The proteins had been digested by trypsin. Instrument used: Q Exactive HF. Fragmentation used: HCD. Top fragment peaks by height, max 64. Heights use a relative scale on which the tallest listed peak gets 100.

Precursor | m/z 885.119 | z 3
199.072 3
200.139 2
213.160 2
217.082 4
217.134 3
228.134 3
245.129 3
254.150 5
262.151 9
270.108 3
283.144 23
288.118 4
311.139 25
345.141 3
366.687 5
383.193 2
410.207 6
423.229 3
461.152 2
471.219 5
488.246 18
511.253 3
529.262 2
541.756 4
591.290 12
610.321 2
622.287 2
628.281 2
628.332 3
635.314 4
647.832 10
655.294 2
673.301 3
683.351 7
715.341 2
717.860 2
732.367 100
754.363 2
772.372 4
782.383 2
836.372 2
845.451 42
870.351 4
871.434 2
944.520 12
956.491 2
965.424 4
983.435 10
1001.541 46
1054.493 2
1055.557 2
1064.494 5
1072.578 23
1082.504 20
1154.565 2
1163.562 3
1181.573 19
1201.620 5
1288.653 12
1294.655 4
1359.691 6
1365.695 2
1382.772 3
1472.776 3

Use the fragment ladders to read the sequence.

Taking the precursor at m/z 885.119 with its charge of 3+, we get a neutral mass of 2652.335 Da.

y series, read from the C-terminus, starting from water plus a proton (19.018):
y2 262.151: +243.133 = a gap (could be D + K, or R + S, in either order)
y4 488.246: +226.095 = a gap (could be E + P, in either order)
y5 635.314: +147.068 = F
y6 732.367: +97.053 = P
y7 845.451: +113.084 = L/I
y8 944.520: +99.069 = V
y9 1001.541: +57.021 = G
y10 1072.578: +71.037 = A
y11 1201.620: +129.042 = E
y12 1288.653: +87.033 = S
y13 1359.691: +71.038 = A
y14 1472.776: +113.085 = L/I
Delta mass, final y ion to intact peptide (MH+): 1180.57 = an unread stretch

b series, read from the N-terminus, starting from a proton (1.007):
b2 311.139: +310.132 = a gap (could be F + Y, in either order)
b3 410.207: +99.068 = V
b4 511.253: +101.046 = T
b ion 870.351: +359.098 = an unread stretch
b ion 983.435: +113.084 = L/I
b ion 1082.504: +99.069 = V
b ion 1181.573: +99.069 = V
b ion 1294.655: +113.082 = L/I
b ion 1365.695: +71.040 = A

From these steps alone: [gap 310.132]VT[gap 359.098]LVVLASEAGVLPF[gap 226.095][gap 243.133]. Mass does not tell L from I, so L stands for either.

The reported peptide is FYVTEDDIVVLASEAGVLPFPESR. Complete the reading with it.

- FY: calculated 310.132, observed 310.132
- EDD: calculated 359.096, observed 359.098
- PE: calculated 226.095, observed 226.095
- SR: calculated 243.133, observed 243.133
Total: 2652.332 Da calculated, 2652.335 Da from the precursor.

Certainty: confident
Fragment assignments: y(6) (732.367), y(9) (1001.541), y(7) (845.451), b(2) (311.139), a(2) (283.144), y(10) (1072.578), b(9) (1082.504), b(10) (1181.573), y(4) (488.246), y(12) (1288.653), y(8) (944.520), b(8) (983.435), y(2) (262.151), b(3) (410.207), y(13) (1359.691), b(9)-H2O (1064.494), y(11) (1201.620), y(6)^2+ (366.687), y(4)-NH3 (471.219), b(7) (870.351), b(11) (1294.655), int ASE (288.118), b(8)-H2O (965.424), int SE (217.082), y(5) (635.314), int PF-CO (217.134), b(4) (511.253), int PF (245.129), b(10)-H2O (1163.562), y(14) (1472.776), int ASE-H2O (270.108), y(7)^2+ (423.229), int SEAG (345.141), int SE-H2O (199.072), int AGV (228.134), y(6)-NH3 (715.341), b(12) (1365.695), int IV (213.160), int TEDD (461.152), y(10)-NH3 (1055.557), b(5)-H2O (622.287)